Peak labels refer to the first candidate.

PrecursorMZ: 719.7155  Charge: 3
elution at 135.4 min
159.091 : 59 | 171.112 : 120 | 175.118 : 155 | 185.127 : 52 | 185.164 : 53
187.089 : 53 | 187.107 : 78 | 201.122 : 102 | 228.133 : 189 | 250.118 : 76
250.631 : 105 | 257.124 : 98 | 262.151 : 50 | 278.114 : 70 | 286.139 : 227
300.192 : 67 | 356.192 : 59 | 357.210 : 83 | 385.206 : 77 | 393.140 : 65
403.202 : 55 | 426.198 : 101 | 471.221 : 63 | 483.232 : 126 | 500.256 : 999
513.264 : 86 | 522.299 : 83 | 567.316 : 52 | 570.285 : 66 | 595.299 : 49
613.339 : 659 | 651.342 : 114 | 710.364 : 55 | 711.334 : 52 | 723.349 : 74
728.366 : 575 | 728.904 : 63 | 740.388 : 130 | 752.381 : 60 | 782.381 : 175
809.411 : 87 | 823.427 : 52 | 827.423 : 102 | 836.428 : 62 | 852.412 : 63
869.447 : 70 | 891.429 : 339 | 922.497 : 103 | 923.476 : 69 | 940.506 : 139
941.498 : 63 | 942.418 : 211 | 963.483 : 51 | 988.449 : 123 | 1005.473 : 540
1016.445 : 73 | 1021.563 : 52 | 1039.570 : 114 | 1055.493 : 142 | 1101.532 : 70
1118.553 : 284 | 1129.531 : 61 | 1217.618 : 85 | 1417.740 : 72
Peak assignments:
  175.118 y1 +R
  403.202 y3 +NN
  500.256 y4 +P
  250.631 y4++
  613.339 y5 +L
  728.366 y6 +D
  891.429 y7 +Y
  1005.473 y8 +N
  1118.553 y9 +I
  1217.618 y10 +V
  1417.740 y12 +SL
  171.112 b2 +GI
  286.139 b3 +D
  385.206 b4 +V
  513.264 b5 +Q
  740.388 b7 +QV
  827.423 b8 +S
  940.506 b9 +L
  1039.570 b10 +V
  483.232 y4-NH3
  711.334 y6-NH3
  988.449 y8-NH3
  1101.532 y9-NH3
  809.411 b8-H2O
  922.497 b9-H2O
  923.476 b9-NH3
  1021.563 b10-H2O
  357.210 a4
  187.107 int. VS
  201.122 int. SL
  228.133 int. VQ
  250.118 int. NY-CO
  257.124 int. QQ
  278.114 int. NY
  300.192 int. VSL
  356.192 int. VQQ
  393.140 int. NYD
  471.221 int. DVQQ
Peptide candidates:
1. GIDVQQVSLVINYDLPNNR - near certain, 99%
PTMs: none | Theoretical neutral mass: 2156.1226 Da | Precursor error: +1.0 ppm | Bond coverage: 15 of 18

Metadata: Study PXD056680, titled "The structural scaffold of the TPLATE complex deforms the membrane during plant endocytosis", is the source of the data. Sample from Arabidopsis thaliana. Enzyme used for proteolysis: trypsin.